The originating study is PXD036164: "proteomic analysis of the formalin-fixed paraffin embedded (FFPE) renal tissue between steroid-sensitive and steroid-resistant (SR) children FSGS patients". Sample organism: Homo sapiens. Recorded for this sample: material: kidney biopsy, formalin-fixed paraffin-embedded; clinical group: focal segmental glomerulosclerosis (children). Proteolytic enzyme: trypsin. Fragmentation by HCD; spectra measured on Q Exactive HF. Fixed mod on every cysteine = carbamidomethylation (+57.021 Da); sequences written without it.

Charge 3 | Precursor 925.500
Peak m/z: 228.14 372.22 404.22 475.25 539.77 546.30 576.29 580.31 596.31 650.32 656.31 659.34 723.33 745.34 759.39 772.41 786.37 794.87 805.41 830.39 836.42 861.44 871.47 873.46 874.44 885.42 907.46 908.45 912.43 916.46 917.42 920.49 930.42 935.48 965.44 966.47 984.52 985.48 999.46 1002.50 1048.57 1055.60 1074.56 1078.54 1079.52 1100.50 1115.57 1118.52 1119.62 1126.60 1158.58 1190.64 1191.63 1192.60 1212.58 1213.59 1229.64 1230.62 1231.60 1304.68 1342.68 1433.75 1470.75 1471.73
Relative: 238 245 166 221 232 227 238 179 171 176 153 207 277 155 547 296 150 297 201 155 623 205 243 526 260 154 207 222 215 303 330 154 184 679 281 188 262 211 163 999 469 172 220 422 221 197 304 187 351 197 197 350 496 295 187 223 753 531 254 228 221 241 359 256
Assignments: [(1002.50, "y9+"), (1229.64, "y11+"), (873.46, "y8+"), (1191.63, "b11+"), (1078.54, "b10+"), (1470.75, "y14+"), (1119.62, "y21++"), (1115.57, "y10+"), (965.44, "b9+"), (539.77, "b10++"), (1304.68, "b12+"), (546.30, "y5+"), (1213.59, "y11-NH3+ iso1"), (475.25, "y4+"), (985.48, "y9-NH3+"), (1212.58, "y11-NH3+"), (650.32, "b6+"), (596.31, "b11++")]
ID: GHLDNISNNLLIGAINIENGK[Formyl]ANSVR
Reliability: 40%
Observed mass: 2773.478 Da